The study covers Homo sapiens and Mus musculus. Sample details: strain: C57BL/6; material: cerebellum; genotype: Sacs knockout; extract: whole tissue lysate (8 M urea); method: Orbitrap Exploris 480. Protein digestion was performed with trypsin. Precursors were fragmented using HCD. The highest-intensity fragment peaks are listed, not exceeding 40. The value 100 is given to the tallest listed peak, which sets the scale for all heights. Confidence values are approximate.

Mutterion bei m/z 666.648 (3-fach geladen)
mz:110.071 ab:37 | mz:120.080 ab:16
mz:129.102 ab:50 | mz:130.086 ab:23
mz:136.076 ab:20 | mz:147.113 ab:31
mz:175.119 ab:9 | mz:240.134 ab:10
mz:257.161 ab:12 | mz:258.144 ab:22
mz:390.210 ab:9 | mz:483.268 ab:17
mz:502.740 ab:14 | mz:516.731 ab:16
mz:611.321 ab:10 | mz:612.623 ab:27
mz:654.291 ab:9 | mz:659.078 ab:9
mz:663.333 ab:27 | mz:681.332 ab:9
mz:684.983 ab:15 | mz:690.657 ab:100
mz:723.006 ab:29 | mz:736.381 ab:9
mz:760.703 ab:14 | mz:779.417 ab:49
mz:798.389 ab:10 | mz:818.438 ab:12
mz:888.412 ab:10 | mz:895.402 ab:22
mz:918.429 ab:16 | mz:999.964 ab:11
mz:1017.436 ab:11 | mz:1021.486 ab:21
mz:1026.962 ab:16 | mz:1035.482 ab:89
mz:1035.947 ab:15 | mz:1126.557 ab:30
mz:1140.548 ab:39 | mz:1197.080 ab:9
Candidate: HAAYSVGW[Oxidation]EMAPAGAPGPGR [25%] / H[Oxidation]AAYSVGWEMAPAGAPGPGR [5%]
Precursor neutral mass: 1996.922 Da
Fragment annotation (top candidate):
* 779.417 = y(9)
* 110.071 = imm. H
* 895.402 = y(18)++
* 136.076 = imm. Y
* 483.268 = y(5)
* 1017.436 = b(9)
* 888.412 = b(8)
* 240.134 = internal-APA
* 611.321 = y(7)
* 390.210 = y(9)++
* 175.119 = y(1)